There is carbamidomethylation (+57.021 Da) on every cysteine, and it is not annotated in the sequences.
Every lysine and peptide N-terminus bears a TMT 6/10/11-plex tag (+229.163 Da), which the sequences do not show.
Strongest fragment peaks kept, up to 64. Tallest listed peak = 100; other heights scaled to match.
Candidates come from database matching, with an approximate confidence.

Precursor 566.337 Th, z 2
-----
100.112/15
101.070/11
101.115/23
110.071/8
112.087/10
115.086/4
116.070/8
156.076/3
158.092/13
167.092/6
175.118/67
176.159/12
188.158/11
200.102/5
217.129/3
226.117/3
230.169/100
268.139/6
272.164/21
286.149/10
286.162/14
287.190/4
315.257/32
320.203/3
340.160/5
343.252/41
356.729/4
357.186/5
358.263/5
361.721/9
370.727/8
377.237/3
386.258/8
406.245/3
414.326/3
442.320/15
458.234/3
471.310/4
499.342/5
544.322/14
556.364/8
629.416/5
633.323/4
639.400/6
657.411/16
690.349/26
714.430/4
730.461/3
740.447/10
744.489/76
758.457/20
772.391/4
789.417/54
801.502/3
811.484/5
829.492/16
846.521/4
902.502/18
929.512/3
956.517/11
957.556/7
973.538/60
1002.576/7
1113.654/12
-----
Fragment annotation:
- y1+ +R, 175.118
- y6+, 633.323
- y7+ +G, 690.349
- y8+ +V, 789.417
- b1+ +I, 343.252
- b2+ +V, 442.320
- b3+ +G, 499.342
- b4+ +G, 556.364
- b5+ +T, 657.411
- b6+ +T, 758.457
- b7+ +A, 829.492
- b8+ +Q, 957.556
- y1-NH3+, 158.092
- y2-NH3+, 286.149
- y3-NH3+, 357.186
- y4-NH3+, 458.234
- y8-NH3+, 772.391
- b5-H2O+, 639.400
- b6-H2O+, 740.447
- b7-H2O+, 811.484
- a1+, 315.257
- a2+, 414.326
- a5+, 629.416
- a6+, 730.461
- a7+, 801.502
- internal-AQ, 200.102
- imm. Q, 101.070
- imm. R-NH3, 112.087
- intact tag, 230.169
Best hit: IVGGTTAQR
Assignment confidence: 0.99
Share of listed intensity explained: 56% | From protein: Peptidase S1 domain-containing protein (NEMVEDRAFT_v1g124911, A7SNJ9) | Location: 3-11

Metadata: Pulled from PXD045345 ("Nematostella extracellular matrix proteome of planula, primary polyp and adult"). Sample source (organism): Nematostella vectensis. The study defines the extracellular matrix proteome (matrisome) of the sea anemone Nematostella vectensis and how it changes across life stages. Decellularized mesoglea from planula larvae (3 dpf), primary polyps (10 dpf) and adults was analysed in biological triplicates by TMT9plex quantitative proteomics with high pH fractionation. Recorded for this sample: material: decellularized mesoglea (extracellular matrix). Protease for the digest: trypsin. The instrument was Q Exactive.